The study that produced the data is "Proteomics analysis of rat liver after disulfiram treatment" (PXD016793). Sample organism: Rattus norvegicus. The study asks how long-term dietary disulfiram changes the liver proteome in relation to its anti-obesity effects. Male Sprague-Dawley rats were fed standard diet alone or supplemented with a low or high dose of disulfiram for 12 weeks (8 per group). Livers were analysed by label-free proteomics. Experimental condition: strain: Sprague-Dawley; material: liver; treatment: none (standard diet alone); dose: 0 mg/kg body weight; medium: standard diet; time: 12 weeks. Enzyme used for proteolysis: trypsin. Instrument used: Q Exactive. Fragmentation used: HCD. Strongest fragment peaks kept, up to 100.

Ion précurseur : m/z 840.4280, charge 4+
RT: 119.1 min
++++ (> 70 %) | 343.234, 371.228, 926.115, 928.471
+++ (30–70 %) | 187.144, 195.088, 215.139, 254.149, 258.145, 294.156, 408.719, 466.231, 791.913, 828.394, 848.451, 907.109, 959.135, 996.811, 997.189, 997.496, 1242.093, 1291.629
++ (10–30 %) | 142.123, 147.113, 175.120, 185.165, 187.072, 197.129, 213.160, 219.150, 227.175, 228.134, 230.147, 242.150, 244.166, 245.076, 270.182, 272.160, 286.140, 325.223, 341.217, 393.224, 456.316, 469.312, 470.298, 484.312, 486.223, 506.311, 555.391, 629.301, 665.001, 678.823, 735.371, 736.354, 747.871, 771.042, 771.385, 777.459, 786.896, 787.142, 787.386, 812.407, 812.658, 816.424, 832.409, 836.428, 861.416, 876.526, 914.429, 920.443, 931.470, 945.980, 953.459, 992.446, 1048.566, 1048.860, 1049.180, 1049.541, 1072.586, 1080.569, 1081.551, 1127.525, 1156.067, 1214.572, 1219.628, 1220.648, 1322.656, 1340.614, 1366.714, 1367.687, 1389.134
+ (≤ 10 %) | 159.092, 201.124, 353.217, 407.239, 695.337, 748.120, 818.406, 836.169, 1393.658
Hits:
  LTGVIVGHVGDGNFHC(cam)ILLVNPDDVEEQRR: 99%
Modified residues: carbamidomethylation on C16
Precursor error: -1.8 ppm
Share of listed intensity explained: 68%
Bond coverage: 21 of 29
Protein's organism: Rattus norvegicus
Observed mass: 3357.683 Da
Residues whose order the peaks leave open: L1-T2, G10-D11, G12-N13, N21-D23, V25-E27, Q28-R29
Identified fragments:
y1: 175.120
internal-VI-28: 185.165
a2: 187.144
internal-GH: 195.088
b2-18: 197.129
internal-VI: 213.160
b2: 215.139
internal-IL: 227.175
y3^2+: 230.147
a3: 244.166
b3-18: 254.149
internal-TGV: 258.145
internal-GVI: 270.182
b3: 272.160
internal-VGH: 294.156
a4: 343.234
b4-18: 353.217
b4: 371.228
internal-VGHV: 393.224
internal-IVGH: 407.239
y6^2+: 408.719
a5: 456.316
y7^2+: 466.231
b5: 484.312
y10^2+: 629.301
y16^3+: 665.001
y11^2+: 678.823
y12^2+: 735.371
y19^3+: 771.042
b8: 777.459
y28^4+: 786.896
y28^4+ 13C: 787.142
y13^2+: 791.913
y6: 816.424
y21^3+: 828.394
b16^2+: 832.409
p-17^4+: 836.169
y14^2+: 848.451
y22^3+: 861.416
b9: 876.526
y23^3+: 907.109
y7-17: 914.429
y24^3+: 926.115
y15^2+: 928.471
y7: 931.470
y25^3+: 959.135
y26^3+: 996.811
b11: 1048.566
y28^3+: 1048.860
y19^2+: 1156.067
b13: 1219.628
y21^2+: 1242.093
y22^2+: 1291.629
b14: 1366.714